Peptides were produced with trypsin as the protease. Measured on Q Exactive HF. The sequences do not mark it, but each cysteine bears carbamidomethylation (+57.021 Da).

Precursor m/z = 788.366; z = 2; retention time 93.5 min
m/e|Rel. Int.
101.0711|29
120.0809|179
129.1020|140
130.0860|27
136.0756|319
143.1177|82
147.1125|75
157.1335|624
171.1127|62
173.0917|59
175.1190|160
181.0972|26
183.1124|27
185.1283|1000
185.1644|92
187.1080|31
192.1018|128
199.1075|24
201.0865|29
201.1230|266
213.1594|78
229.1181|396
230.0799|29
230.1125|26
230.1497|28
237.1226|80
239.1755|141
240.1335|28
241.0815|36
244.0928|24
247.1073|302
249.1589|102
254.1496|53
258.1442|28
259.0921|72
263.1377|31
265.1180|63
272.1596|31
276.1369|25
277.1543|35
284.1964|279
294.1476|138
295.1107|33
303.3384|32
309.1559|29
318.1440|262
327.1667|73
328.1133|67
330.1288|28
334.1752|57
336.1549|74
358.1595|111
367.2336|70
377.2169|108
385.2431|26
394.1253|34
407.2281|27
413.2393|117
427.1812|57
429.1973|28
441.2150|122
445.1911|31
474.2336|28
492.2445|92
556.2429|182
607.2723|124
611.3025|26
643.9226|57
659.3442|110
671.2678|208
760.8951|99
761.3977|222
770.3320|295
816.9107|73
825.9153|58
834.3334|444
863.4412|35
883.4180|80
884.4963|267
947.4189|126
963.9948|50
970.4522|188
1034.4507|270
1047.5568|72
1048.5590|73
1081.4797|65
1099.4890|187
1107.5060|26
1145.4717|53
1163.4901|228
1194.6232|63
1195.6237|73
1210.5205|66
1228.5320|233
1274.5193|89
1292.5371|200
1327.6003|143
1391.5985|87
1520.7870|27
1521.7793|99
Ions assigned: {"120.0809": "immonium F", "129.1020": "y1-18", "130.0860": "y1-17", "136.0756": "immonium Y", "147.1125": "y1", "157.1335": "a2", "183.1124": "internal SI-18", "185.1283": "b2", "185.1644": "internal LV-28", "201.1230": "internal SI", "213.1594": "internal LV", "229.1181": "internal VE", "230.1497": "y2-64", "241.0815": "internal EE-18", "249.1589": "internal IY-28", "259.0921": "internal EE", "276.1369": "y2-18", "277.1543": "internal IY", "284.1964": "b3", "294.1476": "y2", "295.1107": "internal FM(+15.99)", "358.1595": "internal VEE", "377.2169": "y3-64", "385.2431": "a4", "394.1253": "internal YDD", "413.2393": "b4", "441.2150": "y3", "445.1911": "internal VEES", "492.2445": "y4-64", "556.2429": "y4", "607.2723": "y5-64", "611.3025": "b6-18", "671.2678": "y5", "770.3320": "y6-64", "834.3334": "y6", "883.4180": "y7-64", "947.4189": "y7", "970.4522": "y8-64", "1034.4507": "y8", "1099.4890": "y9-64", "1145.4717": "y9-18", "1163.4901": "y9", "1228.5320": "y10-64", "1274.5193": "y10-18", "1292.5371": "y10", "1327.6003": "y11-64", "1391.5985": "y11"}
Leading candidate: ALVEESIYDDFM(+15.99)K
Assignment confidence: near certain
PTMs: oxidation on M12; Elemental formula: C70H106N14O25S; Calculated mass: 1574.7174 Da; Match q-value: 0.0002